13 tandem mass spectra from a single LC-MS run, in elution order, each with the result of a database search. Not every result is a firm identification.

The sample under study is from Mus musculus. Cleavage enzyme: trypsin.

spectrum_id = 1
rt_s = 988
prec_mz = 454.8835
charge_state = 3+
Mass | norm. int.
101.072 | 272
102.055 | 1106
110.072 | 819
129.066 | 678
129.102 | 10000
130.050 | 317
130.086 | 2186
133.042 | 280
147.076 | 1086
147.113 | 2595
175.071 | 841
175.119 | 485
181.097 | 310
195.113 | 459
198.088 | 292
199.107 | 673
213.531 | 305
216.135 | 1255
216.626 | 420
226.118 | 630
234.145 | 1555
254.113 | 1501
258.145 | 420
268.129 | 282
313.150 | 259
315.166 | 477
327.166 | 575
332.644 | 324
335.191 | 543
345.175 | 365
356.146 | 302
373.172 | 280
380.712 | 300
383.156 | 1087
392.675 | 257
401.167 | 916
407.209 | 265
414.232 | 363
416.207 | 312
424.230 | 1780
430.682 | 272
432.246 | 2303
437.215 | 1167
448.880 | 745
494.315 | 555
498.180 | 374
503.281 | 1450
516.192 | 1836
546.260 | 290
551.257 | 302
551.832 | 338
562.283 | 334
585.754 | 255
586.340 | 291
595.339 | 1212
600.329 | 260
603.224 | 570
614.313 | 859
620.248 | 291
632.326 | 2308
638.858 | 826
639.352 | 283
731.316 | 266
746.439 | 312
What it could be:
1. [Formyl]-DKEDSKEAPTSK	0.90
PTMs: formylation on the N-terminus | From protein: Triadin (Trdn, E9Q9K5) | Residues: 607-618
Marked peaks:
* 102.055 = imm. E
* 129.102 = y1-H2O
* 130.086 = y1-NH3
* 147.113 = y1
* 181.097 = internal PT-H2O
* 199.107 = internal PT
* 216.135 = y2-H2O
* 216.626 = y4++
* 234.145 = y2
* 254.113 = b2-H2O
* 258.145 = internal KE
* 327.166 = internal SKE-H2O
* 335.191 = y3
* 345.175 = internal SKE
* 373.172 = a3
* 380.712 = y7++
* 383.156 = b3-H2O
* 401.167 = b3
* 407.209 = y11+++
* 414.232 = y4-H2O
* 424.230 = y8++
* 430.682 = b7++
* 432.246 = y4
* 448.880 = prec-H2O+++
* 498.180 = b4-H2O
* 503.281 = y5
* 516.192 = b4
* 546.260 = y10++
* 603.224 = b5
* 614.313 = y6-H2O
* 632.326 = y6
* 731.316 = b6

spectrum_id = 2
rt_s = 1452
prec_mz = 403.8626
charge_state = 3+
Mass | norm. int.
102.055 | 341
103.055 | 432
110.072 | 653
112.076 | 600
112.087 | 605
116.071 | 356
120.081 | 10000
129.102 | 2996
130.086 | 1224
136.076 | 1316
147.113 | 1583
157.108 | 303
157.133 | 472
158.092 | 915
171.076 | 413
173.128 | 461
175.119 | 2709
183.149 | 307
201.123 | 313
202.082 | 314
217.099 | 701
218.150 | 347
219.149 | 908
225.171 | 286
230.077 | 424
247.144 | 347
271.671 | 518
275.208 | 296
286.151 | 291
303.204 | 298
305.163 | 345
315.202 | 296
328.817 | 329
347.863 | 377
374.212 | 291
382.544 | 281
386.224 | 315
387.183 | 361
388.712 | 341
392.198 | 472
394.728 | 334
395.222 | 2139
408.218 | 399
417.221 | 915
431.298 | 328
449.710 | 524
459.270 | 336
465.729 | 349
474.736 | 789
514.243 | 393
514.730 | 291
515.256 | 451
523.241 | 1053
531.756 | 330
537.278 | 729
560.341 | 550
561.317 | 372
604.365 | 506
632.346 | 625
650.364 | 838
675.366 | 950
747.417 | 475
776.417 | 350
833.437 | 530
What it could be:
1. FNDGTDEK[Formyl]KK	0.50
2. FNDGTDEKK[Formyl]K	0.35
From protein: ATP synthase F(1) complex subunit alpha, mitochondrial (Atp5f1a, Q03265) | Residues: 232-241
Marked peaks for the first candidate:
* 102.055 = imm. E
* 120.081 = imm. F
* 129.102 = y1-H2O
* 130.086 = y1-NH3
* 147.113 = y1
* 202.082 = internal ND-CO
* 230.077 = internal ND
* 271.671 = y4-H2O++
* 275.208 = y2
* 388.712 = y6++
* 408.218 = y7-H2O++
* 417.221 = y7++
* 431.298 = y3
* 465.729 = y8-H2O++
* 474.736 = y8++
* 531.756 = y9++
* 560.341 = y4
* 675.366 = y5
* 776.417 = y6
* 833.437 = y7

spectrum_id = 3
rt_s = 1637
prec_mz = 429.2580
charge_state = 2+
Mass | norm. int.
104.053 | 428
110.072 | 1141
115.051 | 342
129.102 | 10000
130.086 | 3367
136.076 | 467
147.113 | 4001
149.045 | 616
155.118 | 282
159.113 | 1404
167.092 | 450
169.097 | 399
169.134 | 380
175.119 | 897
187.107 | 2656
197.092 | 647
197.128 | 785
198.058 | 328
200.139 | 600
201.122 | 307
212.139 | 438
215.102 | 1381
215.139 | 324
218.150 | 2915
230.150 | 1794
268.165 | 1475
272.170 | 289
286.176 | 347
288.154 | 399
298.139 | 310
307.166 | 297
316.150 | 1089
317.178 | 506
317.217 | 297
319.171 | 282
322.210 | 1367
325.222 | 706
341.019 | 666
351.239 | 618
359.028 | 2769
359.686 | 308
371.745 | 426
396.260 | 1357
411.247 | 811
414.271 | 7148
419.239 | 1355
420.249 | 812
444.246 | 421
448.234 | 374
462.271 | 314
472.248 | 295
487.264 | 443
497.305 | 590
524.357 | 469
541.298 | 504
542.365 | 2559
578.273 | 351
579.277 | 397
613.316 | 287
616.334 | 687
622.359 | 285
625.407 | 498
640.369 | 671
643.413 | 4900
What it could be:
1. [Formyl]-SVTKPVAK	0.80
2. S[Formyl]VTKPVAK	0.10
From protein: Junctophilin-1 (Jph1, Q9ET80) | Residues: 593-600
Marked peaks for the first candidate:
* 129.102 = y1-H2O
* 130.086 = y1-NH3
* 147.113 = y1
* 169.134 = internal PV-CO
* 187.107 = a2
* 197.092 = b2-H2O
* 197.128 = internal PV
* 200.139 = y2-H2O
* 201.122 = y2-NH3
* 212.139 = internal TK-H2O
* 215.102 = b2
* 218.150 = y2
* 230.150 = internal TK
* 268.165 = internal PVA
* 288.154 = a3
* 298.139 = b3-H2O
* 316.150 = b3
* 317.217 = y3
* 322.210 = y6++
* 325.222 = internal KPV
* 371.745 = y7++
* 396.260 = y4-H2O
* 414.271 = y4
* 420.249 = prec-H2O++
* 444.246 = b4
* 541.298 = b5
* 542.365 = y5
* 622.359 = b6-H2O
* 625.407 = y6-H2O
* 640.369 = b6
* 643.413 = y6

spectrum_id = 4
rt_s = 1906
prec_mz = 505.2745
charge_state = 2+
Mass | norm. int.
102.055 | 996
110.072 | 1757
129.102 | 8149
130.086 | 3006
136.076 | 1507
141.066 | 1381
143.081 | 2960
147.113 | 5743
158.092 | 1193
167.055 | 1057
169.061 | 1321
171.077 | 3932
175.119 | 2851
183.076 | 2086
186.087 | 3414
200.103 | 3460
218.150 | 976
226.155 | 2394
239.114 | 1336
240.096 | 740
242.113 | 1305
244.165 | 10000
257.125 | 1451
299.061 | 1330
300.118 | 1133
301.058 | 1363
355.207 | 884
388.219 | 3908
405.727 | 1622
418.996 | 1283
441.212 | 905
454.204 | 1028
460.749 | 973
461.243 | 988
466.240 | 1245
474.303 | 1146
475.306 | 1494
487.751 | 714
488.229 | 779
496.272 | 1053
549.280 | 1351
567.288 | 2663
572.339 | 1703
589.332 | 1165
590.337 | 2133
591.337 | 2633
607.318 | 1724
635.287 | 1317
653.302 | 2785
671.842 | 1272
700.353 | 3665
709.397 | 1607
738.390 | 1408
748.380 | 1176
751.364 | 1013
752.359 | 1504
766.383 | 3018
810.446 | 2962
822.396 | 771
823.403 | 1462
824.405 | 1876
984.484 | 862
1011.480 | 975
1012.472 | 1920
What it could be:
1. AQTHTNIPK	0.99
PTMs: none | From protein: Dipeptidase 1 (Dpep1, P31428) | Residues: 62-70
Marked peaks:
* 110.072 = imm. H
* 129.102 = y1-H2O
* 130.086 = y1-NH3
* 147.113 = y1
* 183.076 = b2-NH3
* 200.103 = b2
* 226.155 = y2-H2O
* 244.165 = y2
* 355.207 = y6++
* 405.727 = y7++
* 454.204 = internal THTN
* 460.749 = y8-H2O++
* 461.243 = y8-NH3++
* 466.240 = internal HTNI
* 496.272 = prec-H2O++
* 572.339 = y5
* 635.287 = b6-H2O
* 653.302 = b6
* 709.397 = y6
* 738.390 = a7
* 748.380 = b7-H2O
* 766.383 = b7
* 810.446 = y7

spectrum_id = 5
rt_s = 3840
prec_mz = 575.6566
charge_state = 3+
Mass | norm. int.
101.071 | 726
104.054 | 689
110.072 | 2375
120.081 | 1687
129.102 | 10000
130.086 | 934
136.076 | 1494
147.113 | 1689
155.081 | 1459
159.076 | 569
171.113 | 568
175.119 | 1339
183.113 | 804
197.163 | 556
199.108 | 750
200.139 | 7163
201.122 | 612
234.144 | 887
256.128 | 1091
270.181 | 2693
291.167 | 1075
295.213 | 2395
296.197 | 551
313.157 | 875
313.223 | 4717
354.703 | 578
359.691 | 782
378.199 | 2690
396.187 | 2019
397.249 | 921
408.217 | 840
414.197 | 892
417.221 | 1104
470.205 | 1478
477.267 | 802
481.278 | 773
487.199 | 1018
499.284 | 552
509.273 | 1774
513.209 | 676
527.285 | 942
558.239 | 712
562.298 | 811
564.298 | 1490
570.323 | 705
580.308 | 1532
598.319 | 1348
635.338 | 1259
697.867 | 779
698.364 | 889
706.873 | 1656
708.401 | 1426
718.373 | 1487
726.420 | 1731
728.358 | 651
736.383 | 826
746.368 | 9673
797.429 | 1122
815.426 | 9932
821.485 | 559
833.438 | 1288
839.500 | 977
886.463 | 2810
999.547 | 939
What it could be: unknown

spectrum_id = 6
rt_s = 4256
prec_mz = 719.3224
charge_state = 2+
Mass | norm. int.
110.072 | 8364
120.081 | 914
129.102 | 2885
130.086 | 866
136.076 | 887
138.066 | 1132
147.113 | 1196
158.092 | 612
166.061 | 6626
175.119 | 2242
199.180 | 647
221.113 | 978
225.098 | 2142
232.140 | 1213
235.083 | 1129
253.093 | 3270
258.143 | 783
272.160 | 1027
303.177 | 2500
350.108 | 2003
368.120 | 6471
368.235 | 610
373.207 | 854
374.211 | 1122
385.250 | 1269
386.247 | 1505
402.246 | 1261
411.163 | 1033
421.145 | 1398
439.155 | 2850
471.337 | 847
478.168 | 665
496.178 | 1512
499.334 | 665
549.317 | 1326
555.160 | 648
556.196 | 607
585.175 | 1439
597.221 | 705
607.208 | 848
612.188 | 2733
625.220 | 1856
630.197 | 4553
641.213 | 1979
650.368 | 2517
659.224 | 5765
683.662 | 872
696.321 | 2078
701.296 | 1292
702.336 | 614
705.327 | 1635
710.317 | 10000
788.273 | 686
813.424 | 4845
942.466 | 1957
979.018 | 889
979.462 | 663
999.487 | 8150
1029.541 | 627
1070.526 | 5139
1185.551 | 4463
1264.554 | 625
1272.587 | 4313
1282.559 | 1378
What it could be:
1. [Formyl]-HSDAGEYTFVAGR	0.90
PTMs: formylation on the N-terminus | From protein: Titin (Ttn, A2ASS6) | Residues: 3218-3230
Marked peaks:
* 110.072 = imm. H
* 120.081 = imm. F
* 136.076 = imm. Y
* 138.066 = a1
* 158.092 = y1-NH3
* 166.061 = b1
* 175.119 = y1
* 225.098 = a2
* 232.140 = y2
* 235.083 = b2-H2O
* 253.093 = b2
* 303.177 = y3
* 350.108 = b3-H2O
* 368.120 = b3
* 402.246 = y4
* 411.163 = a4
* 421.145 = b4-H2O
* 439.155 = b4
* 478.168 = b5-H2O
* 496.178 = b5
* 549.317 = y5
* 597.221 = a6
* 607.208 = b6-H2O
* 625.220 = b6
* 710.317 = prec-H2O++
* 813.424 = y7
* 942.466 = y8
* 999.487 = y9
* 1070.526 = y10
* 1185.551 = y11
* 1272.587 = y12

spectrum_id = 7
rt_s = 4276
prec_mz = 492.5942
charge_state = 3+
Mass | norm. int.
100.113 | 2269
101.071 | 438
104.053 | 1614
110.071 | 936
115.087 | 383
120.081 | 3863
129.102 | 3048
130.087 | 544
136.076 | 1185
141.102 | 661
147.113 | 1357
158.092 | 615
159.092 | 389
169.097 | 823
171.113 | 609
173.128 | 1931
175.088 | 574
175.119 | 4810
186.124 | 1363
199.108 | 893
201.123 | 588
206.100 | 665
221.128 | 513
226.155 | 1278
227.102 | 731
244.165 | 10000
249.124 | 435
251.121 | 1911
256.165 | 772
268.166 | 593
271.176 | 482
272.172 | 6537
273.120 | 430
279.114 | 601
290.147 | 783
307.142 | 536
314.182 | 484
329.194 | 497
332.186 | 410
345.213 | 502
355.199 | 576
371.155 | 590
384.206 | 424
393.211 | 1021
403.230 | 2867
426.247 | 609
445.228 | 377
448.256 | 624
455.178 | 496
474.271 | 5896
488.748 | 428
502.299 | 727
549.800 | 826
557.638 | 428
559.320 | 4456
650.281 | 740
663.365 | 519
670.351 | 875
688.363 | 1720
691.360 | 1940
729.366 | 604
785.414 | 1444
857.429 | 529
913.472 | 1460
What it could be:
1. MFVK[Carbamidomethyl]GAPEGVIDR	0.75
Marked peaks:
* 104.053 = imm. M
* 120.081 = imm. F
* 158.092 = y1-NH3
* 175.119 = y1
* 251.121 = a2
* 273.120 = y2-NH3
* 279.114 = b2
* 290.147 = y2
* 314.182 = internal K[Carbamidomethyl]GA
* 384.206 = y7-H2O++
* 393.211 = y7++
* 403.230 = y3
* 502.299 = y4
* 549.800 = y10++
* 559.320 = y5
* 663.365 = a6
* 670.351 = y6-H2O
* 688.363 = y6
* 691.360 = b6
* 785.414 = y7
* 913.472 = y9

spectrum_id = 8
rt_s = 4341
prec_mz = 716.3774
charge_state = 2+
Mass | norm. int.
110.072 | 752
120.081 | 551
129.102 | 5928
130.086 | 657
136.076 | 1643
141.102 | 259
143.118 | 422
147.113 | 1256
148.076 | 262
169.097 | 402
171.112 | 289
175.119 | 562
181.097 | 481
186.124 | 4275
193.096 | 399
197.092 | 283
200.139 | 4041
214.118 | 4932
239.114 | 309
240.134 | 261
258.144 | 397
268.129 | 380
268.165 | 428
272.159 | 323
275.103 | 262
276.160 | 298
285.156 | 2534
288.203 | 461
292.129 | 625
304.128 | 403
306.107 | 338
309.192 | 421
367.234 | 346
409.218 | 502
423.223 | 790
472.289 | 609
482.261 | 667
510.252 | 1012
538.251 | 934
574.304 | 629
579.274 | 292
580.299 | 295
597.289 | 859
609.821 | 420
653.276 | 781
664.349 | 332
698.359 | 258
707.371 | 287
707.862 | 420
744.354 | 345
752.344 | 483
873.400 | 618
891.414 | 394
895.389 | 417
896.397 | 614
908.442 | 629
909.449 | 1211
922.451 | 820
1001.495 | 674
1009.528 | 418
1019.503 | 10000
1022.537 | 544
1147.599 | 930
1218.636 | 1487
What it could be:
1. NVAKPGLVDDFEK	0.99
PTMs: none | From protein: ATP synthase peripheral stalk subunit d, mitochondrial (Atp5pd, Q9DCX2) | Residues: 60-72
Marked peaks:
* 120.081 = imm. F
* 129.102 = y1-H2O
* 130.086 = y1-NH3
* 143.118 = internal VA-CO
* 147.113 = y1
* 171.112 = internal VA
* 186.124 = a2
* 197.092 = b2-NH3
* 200.139 = internal AK
* 214.118 = b2
* 258.144 = y2-H2O
* 268.129 = b3-NH3
* 268.165 = internal PGL
* 285.156 = b3
* 367.234 = internal PGLV
* 423.223 = y3
* 482.261 = internal PGLVD
* 510.252 = y9++
* 538.251 = y4
* 574.304 = y10++
* 597.289 = internal PGLVDD
* 609.821 = y11++
* 653.276 = y5
* 707.371 = prec-H2O++
* 707.862 = prec-NH3++
* 752.344 = y6
* 922.451 = y8
* 1001.495 = y9-H2O
* 1009.528 = b10
* 1019.503 = y9
* 1147.599 = y10
* 1218.636 = y11

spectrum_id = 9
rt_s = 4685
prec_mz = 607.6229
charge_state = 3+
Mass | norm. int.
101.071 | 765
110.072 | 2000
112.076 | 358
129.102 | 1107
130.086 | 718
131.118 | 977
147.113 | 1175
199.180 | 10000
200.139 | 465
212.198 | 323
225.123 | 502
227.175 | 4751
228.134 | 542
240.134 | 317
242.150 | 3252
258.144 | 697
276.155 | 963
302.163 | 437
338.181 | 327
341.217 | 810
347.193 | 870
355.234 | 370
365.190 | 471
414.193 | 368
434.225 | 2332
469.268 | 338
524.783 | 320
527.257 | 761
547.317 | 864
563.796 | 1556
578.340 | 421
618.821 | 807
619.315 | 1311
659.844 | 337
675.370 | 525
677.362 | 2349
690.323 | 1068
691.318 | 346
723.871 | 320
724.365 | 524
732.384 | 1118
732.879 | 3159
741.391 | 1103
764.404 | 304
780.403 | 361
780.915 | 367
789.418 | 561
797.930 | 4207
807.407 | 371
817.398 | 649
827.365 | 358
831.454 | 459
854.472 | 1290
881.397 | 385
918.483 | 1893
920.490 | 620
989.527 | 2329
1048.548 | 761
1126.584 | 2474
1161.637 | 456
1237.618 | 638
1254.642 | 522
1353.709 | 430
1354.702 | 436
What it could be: no confident match

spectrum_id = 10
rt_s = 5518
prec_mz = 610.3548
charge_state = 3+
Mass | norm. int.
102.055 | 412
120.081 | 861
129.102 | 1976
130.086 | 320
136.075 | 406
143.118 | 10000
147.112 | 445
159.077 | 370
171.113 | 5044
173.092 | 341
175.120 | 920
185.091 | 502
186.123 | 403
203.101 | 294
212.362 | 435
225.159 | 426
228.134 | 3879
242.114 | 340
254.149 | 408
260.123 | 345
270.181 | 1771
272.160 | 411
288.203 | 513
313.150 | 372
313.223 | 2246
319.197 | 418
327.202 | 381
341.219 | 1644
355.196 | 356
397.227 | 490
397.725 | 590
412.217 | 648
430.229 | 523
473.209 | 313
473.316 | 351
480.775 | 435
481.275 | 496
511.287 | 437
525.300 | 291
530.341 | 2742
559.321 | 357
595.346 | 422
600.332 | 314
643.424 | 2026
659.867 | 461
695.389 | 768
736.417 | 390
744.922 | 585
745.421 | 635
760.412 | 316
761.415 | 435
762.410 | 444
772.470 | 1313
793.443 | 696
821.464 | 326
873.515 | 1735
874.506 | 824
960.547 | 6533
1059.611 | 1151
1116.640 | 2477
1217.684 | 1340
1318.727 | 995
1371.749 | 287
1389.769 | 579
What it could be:
1. AVGIVATTGVSTEIGK[Carbamidomethyl]IR	0.90
PTMs: carbamidomethylation on K16 | From protein: Sarcoplasmic/endoplasmic reticulum calcium ATPase 1 (Atp2a1, Q8R429) | Residues: 219-236
Marked peaks:
* 102.055 = imm. E
* 143.118 = a2
* 159.077 = internal TG
* 171.113 = b2
* 173.092 = internal AT
* 175.120 = y1
* 185.091 = internal TT-H2O
* 203.101 = internal TT
* 228.134 = b3
* 242.114 = internal TTG-H2O
* 254.149 = internal VAT-H2O
* 260.123 = internal TTG
* 270.181 = internal VGI
* 272.160 = internal VAT
* 288.203 = y2
* 313.223 = a4
* 341.219 = b4
* 473.316 = y3
* 480.775 = y8++
* 481.275 = y8++ M+1
* 530.341 = y4
* 643.424 = y5
* 659.867 = y12++
* 695.389 = y13++
* 744.922 = y14++
* 745.421 = y14++ M+1
* 772.470 = y6
* 821.464 = y16-NH3++
* 873.515 = y7
* 960.547 = y8
* 1059.611 = y9
* 1116.640 = y10
* 1217.684 = y11
* 1318.727 = y12
* 1371.749 = y13-H2O
* 1389.769 = y13

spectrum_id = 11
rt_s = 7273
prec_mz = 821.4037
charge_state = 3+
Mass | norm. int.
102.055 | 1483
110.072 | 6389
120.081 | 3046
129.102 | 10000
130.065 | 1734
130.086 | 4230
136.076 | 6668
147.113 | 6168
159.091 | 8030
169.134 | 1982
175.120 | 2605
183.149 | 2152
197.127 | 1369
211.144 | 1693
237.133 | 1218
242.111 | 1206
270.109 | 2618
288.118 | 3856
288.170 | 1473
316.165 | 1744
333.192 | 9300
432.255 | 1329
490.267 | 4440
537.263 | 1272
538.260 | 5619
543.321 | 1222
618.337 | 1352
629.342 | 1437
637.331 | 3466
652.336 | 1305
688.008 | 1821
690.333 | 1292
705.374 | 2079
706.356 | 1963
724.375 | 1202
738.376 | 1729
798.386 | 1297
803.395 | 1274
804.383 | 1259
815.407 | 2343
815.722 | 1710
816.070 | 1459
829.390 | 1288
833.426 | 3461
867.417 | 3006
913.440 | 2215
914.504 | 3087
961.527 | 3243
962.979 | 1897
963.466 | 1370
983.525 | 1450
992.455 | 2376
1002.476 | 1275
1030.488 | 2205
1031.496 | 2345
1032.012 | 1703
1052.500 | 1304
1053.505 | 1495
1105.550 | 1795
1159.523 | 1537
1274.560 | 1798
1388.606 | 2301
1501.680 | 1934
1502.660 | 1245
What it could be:
1. [Formyl]-TTGLHVTEYEDNLKQSWVWK	0.65
2. TT[Formyl]GLHVTEYEDNLKQSWVWK	0.15
3. T[Formyl]TGLHVTEYEDNLKQSWVWK	0.10
From protein: Electron transfer flavoprotein-ubiquinone oxidoreductase, mitochondrial (Etfdh, Q921G7) | Residues: 426-445
Marked peaks for the first candidate:
* 102.055 = a1
* 110.072 = imm. H
* 129.102 = y1-H2O
* 130.086 = y1-NH3
* 136.076 = imm. Y
* 147.113 = y1
* 159.091 = imm. W
* 237.133 = internal HV
* 270.109 = b3-H2O
* 288.118 = b3
* 316.165 = y2-NH3
* 333.192 = y2
* 432.255 = y3
* 538.260 = b5
* 618.337 = y4
* 637.331 = b6
* 652.336 = y10++
* 705.374 = y5
* 738.376 = b7
* 798.386 = y12++
* 815.722 = prec-NH3+++
* 833.426 = y6
* 867.417 = b8
* 913.440 = y14++
* 961.527 = y7
* 962.979 = y15++
* 1030.488 = b9
* 1031.496 = y16++
* 1159.523 = b10
* 1274.560 = b11
* 1388.606 = b12
* 1501.680 = b13

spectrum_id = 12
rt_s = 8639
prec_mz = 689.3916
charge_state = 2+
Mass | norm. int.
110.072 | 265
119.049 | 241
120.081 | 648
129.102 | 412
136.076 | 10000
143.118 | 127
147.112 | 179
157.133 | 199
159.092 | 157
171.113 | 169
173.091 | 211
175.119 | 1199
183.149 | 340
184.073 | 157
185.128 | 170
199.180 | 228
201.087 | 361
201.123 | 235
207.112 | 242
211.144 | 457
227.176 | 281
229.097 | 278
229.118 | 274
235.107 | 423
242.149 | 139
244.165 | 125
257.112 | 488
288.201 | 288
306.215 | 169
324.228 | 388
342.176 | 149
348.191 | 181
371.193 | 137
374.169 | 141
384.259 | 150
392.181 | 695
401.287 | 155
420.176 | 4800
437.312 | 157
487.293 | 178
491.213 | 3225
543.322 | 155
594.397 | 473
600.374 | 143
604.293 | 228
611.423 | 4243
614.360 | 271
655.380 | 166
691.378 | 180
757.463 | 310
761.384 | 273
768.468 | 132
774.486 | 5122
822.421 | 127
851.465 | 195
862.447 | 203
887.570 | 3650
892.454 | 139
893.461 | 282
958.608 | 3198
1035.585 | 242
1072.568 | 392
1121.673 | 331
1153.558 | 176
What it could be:
1. [Formyl]-DLYALYPLLIR	0.90
PTMs: formylation on the N-terminus | From protein: Ryanodine receptor 1 (Ryr1, E9PZQ0) | Residues: 3405-3415
Marked peaks:
* 136.076 = imm. Y
* 157.133 = internal AL-CO
* 175.119 = y1
* 183.149 = internal PL-CO
* 185.128 = internal AL
* 199.180 = internal LL-CO
* 207.112 = internal YA-CO
* 211.144 = internal PL
* 227.176 = internal LL
* 229.118 = a2
* 235.107 = internal YA
* 257.112 = b2
* 288.201 = y2
* 306.215 = y5++
* 324.228 = internal PLL
* 348.191 = internal LYA
* 384.259 = y3-NH3
* 392.181 = a3
* 401.287 = y3
* 420.176 = b3
* 437.312 = internal PLLI
* 487.293 = internal LYPL
* 491.213 = b4
* 594.397 = y5-NH3
* 604.293 = b5
* 611.423 = y5
* 757.463 = y6-NH3
* 774.486 = y6
* 887.570 = y7
* 958.608 = y8
* 1072.568 = b9-H2O
* 1121.673 = y9

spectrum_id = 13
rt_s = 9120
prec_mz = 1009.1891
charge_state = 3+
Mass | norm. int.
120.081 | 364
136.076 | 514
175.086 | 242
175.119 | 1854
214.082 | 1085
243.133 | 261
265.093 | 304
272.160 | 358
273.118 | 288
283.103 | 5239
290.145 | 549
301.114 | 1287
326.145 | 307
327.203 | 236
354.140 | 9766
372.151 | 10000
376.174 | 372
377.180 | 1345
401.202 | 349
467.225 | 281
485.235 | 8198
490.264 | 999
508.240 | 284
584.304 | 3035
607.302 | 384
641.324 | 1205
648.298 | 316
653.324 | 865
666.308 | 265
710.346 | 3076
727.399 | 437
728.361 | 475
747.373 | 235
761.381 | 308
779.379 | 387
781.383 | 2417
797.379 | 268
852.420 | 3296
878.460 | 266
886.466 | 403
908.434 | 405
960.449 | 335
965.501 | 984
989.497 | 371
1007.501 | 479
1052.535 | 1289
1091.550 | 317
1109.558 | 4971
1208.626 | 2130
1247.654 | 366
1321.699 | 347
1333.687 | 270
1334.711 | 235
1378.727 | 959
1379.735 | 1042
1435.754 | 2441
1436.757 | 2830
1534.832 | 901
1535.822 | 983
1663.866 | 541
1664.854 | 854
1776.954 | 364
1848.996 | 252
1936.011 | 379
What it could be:
1. [Formyl]-GQSALVGSSYISALEVGGLVGSIAAGYLSDR	0.90
PTMs: formylation on the N-terminus
Marked peaks:
* 136.076 = imm. Y
* 175.119 = y1
* 214.082 = b2
* 243.133 = internal LE
* 272.160 = internal SAL
* 273.118 = a3
* 283.103 = b3-H2O
* 290.145 = y2
* 301.114 = b3
* 327.203 = internal VGGL
* 354.140 = b4-H2O
* 372.151 = b4
* 377.180 = y3
* 401.202 = internal SALE
* 467.225 = b5-H2O
* 485.235 = b5
* 490.264 = y4
* 584.304 = b6
* 641.324 = b7
* 653.324 = y5
* 710.346 = y6
* 728.361 = b8
* 781.383 = y7
* 797.379 = b9-H2O
* 852.420 = y8
* 960.449 = b10-H2O
* 965.501 = y9
* 1052.535 = y10
* 1109.558 = y11
* 1208.626 = y12
* 1321.699 = y13
* 1378.727 = y14
* 1379.735 = y14 M+1
* 1435.754 = y15
* 1436.757 = y15 M+1
* 1534.832 = y16
* 1535.822 = y16 M+1
* 1663.866 = y17
* 1776.954 = y18